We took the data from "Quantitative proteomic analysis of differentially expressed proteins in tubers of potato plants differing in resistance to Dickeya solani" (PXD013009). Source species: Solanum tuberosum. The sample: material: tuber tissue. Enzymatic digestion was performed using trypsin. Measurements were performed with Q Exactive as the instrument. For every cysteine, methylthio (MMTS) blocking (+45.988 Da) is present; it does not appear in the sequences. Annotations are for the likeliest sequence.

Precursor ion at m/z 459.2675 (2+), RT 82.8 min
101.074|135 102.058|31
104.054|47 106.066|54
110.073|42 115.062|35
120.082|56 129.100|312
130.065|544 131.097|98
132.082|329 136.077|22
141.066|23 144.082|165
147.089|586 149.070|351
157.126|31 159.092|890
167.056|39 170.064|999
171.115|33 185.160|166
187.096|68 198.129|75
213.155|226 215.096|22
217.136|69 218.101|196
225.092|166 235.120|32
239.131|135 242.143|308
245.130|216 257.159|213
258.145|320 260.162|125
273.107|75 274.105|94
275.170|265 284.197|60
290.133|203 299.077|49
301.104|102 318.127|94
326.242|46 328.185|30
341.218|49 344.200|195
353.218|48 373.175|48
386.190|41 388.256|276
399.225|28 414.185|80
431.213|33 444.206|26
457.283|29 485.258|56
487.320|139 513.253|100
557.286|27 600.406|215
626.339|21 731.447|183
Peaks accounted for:
104.054: imm(M)
159.092: imm(W)
257.159: y2-18
258.145: y2-17
275.170: y2
290.133: a2
318.127: b2
326.242: internal-LVI
341.218: internal-VIQ
344.200: internal-MLV
388.256: y3
431.213: b3
457.283: internal-MLVI
487.320: y4
600.406: y5
731.447: y6
Likeliest peptide: WMLVIQK, 99%
Chemical formula: C44H72N10O9S; Theoretical neutral mass: 916.5204 Da; Precursor error: +0.0 ppm; Measured neutral mass: 916.520 Da; Stretches of unproven order: Q6-K7